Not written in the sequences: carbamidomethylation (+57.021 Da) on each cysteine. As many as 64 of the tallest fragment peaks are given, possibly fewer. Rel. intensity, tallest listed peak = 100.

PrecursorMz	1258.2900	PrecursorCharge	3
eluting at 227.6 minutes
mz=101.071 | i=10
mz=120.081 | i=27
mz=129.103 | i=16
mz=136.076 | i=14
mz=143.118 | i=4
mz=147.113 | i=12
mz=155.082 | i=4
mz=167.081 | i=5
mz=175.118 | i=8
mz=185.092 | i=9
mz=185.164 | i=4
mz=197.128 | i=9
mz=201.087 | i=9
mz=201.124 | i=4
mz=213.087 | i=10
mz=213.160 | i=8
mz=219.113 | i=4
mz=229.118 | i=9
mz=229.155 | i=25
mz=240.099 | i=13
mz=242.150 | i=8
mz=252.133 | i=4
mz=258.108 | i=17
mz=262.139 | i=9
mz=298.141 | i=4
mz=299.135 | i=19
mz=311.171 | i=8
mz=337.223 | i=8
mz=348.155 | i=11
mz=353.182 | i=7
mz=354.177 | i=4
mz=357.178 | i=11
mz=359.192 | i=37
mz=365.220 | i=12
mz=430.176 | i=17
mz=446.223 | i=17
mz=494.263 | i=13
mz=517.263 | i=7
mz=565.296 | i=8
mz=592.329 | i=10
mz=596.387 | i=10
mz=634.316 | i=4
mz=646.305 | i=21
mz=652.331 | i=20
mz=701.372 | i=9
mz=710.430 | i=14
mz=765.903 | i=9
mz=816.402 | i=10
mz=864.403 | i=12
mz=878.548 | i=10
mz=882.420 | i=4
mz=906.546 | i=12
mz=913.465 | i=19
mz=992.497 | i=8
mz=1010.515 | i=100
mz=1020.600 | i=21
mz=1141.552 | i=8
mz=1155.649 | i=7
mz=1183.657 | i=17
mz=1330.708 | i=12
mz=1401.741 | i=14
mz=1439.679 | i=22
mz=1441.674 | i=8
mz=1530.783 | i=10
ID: LVLNRNPVNYFAEVEQ(deam)IAFDPSNMPPGIEASPDK (0.70); LVLNRNPVNYFAEVEQIAFDPSNMPPGIEASPDK picked at isotope +1 (0.25)
Either deamidation, or the instrument picked a heavier isotope.
Protein: Catalase (CAT, P04040)
Residues: 316-349
Precursor neutral mass: 3771.848 Da
Fragment annotation for the first candidate:
1010.515,y10
359.192,y3
120.081,Imm-F
1439.679,y14
1020.600,b9
646.305,y6
913.465,y9
299.135,int PSN
430.176,int PSNM
1183.657,b10
446.223,y4
129.103,y1-H2O
710.430,b6
136.076,Imm-Y
1401.741,b12
494.263,int PPGIE
906.546,b8
147.113,y1
365.220,int PPGI
1330.708,b11
348.155,int FAE
1530.783,b13
596.387,b5
816.402,y8
592.329,b10++
213.087,int DP
201.087,int AE
185.092,int PS
229.118,int EV
197.128,int PV
765.903,b13++
262.139,y2
701.372,b12++
992.497,y10-H2O
565.296,int PPGIEA
311.171,int NPV
1141.552,y11
213.160,b2
517.263,y5
167.081,int PS-H2O
219.113,int FA
155.082,int PG
252.133,int PPG
185.164,a2
201.124,int EV-CO

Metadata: The sample under study is from Homo sapiens. Sample details: material: peripheral blood mononuclear cells; treatment: inflammatory stimulation; extract: cytoplasmic protein fraction; method: Q Exactive, shotgun LC-MS/MS. Cleaved with trypsin. For these spectra the fragmentation method was HCD.